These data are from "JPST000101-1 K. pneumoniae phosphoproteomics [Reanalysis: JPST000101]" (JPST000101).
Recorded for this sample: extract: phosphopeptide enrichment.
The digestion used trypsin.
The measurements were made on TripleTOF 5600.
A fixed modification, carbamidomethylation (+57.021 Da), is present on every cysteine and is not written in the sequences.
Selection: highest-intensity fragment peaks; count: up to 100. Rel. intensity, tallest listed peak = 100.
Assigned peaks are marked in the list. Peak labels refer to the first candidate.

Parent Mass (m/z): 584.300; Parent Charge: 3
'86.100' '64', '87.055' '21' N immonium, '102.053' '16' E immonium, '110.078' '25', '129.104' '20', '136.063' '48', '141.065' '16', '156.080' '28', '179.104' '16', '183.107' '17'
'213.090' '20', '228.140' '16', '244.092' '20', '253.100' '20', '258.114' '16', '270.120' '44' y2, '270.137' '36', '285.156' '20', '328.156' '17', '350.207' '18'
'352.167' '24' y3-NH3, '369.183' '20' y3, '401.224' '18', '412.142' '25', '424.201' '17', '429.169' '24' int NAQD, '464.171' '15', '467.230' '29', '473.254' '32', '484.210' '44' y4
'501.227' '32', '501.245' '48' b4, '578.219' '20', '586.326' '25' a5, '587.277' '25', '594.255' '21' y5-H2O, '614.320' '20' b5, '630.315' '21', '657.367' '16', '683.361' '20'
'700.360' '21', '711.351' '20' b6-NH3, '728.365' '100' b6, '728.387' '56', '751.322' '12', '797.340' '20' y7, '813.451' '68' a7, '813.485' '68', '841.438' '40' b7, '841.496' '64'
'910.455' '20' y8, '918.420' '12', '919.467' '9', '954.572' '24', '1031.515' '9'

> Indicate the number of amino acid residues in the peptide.
It contains 15 residues.

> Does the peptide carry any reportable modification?
None.

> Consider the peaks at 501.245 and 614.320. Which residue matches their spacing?
The peaks are 113.075 apart, matching leucine or isoleucine (L/I) with residue mass 113.084.

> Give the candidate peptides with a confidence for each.
1. SRQELNLLNAQDVNH: 99%

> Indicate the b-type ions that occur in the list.
b4, b5, b6 and b7.

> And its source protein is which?
GDP-L-fucose synthase (wcaG, Q5KQY4), residues 60 to 74; the same sequence is also encoded elsewhere (other genes: 1).

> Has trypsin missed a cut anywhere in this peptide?
The sequence shows 1: after R2.

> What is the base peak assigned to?
The peak at m/z 728.365 is b6: the first 6 residues (SRQELN), charge 1+.